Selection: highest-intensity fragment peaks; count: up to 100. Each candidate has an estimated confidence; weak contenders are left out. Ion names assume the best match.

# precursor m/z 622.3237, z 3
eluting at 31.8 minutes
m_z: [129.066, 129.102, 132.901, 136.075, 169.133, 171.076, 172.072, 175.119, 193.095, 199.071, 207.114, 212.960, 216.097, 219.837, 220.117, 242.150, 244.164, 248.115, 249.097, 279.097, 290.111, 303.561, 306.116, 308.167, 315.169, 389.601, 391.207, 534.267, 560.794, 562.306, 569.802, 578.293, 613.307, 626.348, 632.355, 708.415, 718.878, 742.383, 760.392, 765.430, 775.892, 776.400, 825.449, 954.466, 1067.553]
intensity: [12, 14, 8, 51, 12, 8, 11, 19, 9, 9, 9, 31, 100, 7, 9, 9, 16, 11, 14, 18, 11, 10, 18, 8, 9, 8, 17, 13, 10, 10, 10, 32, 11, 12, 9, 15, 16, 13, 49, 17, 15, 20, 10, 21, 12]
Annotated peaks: 129.066 int(GA) | 172.072 int(NG) | 175.119 y1 | 199.071 b2-NH3 | 216.097 b2 | 242.150 int(GAI) | 315.169 b3 | 534.267 y6 | 560.794 y12-H2O 2+ | 569.802 y12 2+ | 626.348 y13 2+ | 718.878 y16 2+ | 742.383 y8-H2O | 760.392 y8 | 775.892 y17 2+ | 776.400 y17 2+ iso1 | 825.449 y18 2+ | 954.466 y10 | 1067.553 y11
Proposed peptide: TNVNGGAIALGHP[Oxidation]LAGSGSR (prob. 0.70)

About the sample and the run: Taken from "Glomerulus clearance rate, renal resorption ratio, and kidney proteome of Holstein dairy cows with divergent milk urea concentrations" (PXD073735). The sample comes from Bos taurus. Sample conditions: strain: German Holstein; material: kidney cortex and medulla; medium: total mixed ration, 15% crude protein. Cleavage enzyme: trypsin. The mass spectrometer used for acquisition was Q Exactive HF.